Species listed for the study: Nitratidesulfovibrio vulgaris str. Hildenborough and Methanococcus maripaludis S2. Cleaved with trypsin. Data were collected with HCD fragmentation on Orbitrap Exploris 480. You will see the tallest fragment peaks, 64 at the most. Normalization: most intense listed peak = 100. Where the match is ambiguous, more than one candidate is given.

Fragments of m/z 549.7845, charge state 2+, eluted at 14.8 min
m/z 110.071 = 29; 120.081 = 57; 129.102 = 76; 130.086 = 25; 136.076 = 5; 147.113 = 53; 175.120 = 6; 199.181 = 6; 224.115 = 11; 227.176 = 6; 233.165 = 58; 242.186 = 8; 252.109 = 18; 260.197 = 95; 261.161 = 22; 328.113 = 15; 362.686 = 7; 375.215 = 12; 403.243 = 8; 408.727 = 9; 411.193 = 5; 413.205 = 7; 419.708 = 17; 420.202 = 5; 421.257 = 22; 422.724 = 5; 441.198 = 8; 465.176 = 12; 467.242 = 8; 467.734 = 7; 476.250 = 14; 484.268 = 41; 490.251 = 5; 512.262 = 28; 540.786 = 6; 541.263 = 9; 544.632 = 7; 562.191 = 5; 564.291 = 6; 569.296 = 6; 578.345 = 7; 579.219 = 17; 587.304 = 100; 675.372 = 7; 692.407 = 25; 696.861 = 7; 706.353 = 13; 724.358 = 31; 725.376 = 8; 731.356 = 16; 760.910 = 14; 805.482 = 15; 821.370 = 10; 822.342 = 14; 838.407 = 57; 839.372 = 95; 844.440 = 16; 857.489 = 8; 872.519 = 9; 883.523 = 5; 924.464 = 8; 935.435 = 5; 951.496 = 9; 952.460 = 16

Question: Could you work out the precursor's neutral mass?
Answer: From (m/z − 1.00728) × 2 we get 1097.554 Da.

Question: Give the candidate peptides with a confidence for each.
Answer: FLNHPDDLK, 99%

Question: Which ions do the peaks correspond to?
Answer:
| m/z | ion |
|---|---|
| 587.304 | y5 |
| 839.372 | b7 |
| 260.197 | y2 |
| 129.102 | y1-H2O |
| 233.165 | a2 |
| 120.081 | F immonium |
| 838.407 | y7 |
| 147.113 | y1 |
| 484.268 | a4 |
| 724.358 | y6 |
| 110.071 | H immonium |
| 512.262 | b4 |
| 130.086 | y1-NH3 |
| 261.161 | b2 |
| 252.109 | int(NH) |
| 419.708 | y7^2 |
| 952.460 | b8 |
| 328.113 | int(PDD) |
| 822.342 | b7-NH3 |
| 476.250 | y8^2 |
| 706.353 | y6-H2O |
| 465.176 | int(HPDD) |
| 224.115 | int(NH-CO) |
| 951.496 | y8 |
| 924.464 | a8 |
| 242.186 | y2-H2O |
| 467.242 | y8-H2O^2 |
| 441.198 | int(PDDL) |
| 467.734 | y8-NH3^2 |
| 362.686 | y6^2 |
| 569.296 | y5-H2O |
| 490.251 | y4 |
| 411.193 | y7-NH3^2 |
| 935.435 | b8-NH3 |

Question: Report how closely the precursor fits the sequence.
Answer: The theoretical value, m/z 549.7826, yields a relative error of +3.5 ppm.